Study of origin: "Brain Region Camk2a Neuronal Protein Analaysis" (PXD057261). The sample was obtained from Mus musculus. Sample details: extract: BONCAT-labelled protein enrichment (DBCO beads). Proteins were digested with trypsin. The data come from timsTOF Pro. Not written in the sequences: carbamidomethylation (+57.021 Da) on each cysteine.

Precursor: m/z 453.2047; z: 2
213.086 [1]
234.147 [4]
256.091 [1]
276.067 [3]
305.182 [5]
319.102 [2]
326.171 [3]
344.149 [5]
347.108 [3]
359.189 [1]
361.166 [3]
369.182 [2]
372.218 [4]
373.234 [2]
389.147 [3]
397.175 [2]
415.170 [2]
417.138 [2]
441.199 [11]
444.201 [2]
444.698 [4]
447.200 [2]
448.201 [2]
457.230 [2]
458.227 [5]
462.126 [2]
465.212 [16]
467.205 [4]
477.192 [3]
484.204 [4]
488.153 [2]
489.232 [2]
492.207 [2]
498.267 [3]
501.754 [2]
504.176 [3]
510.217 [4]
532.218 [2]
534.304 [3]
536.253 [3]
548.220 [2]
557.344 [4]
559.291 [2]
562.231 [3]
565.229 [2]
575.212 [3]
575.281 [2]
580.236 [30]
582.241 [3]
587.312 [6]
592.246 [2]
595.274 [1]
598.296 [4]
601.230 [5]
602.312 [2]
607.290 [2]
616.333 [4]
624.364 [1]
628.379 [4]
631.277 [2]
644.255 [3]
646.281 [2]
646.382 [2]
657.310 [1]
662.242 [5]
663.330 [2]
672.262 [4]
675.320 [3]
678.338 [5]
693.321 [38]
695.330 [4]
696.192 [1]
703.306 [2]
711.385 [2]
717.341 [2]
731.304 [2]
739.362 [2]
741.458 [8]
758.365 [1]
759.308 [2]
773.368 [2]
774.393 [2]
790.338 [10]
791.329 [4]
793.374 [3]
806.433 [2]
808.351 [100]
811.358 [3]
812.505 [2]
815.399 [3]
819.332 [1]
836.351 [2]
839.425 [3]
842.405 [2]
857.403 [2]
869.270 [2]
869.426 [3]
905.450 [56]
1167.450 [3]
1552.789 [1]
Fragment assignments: b2 = 213.086 | y2 = 234.147 | internal DC = 276.067 | y3 = 305.182 | b3 = 326.171 | internal LDC = 389.147 | b4 = 441.199 | precursor-H2O^2+ = 444.201 | precursor-NH3^2+ = 444.698 | y4-H2O = 447.200 | y4 = 465.212 | internal DLDC = 504.176 | y5-H2O = 562.231 | y5 = 580.236 | b5 = 601.230 | b6 = 672.262 | y6-H2O = 675.320 | y6 = 693.321 | a7 = 731.304 | b7 = 759.308 | y7-H2O = 790.338 | y7-NH3 = 791.329 | y7 = 808.351
Suggested sequence: PDLDCASK (0.99)
Mods: only the fixed ones
Calculated mass: 904.3960 Da
Matched intensity: 50%
Bonds covered: 7 of 7
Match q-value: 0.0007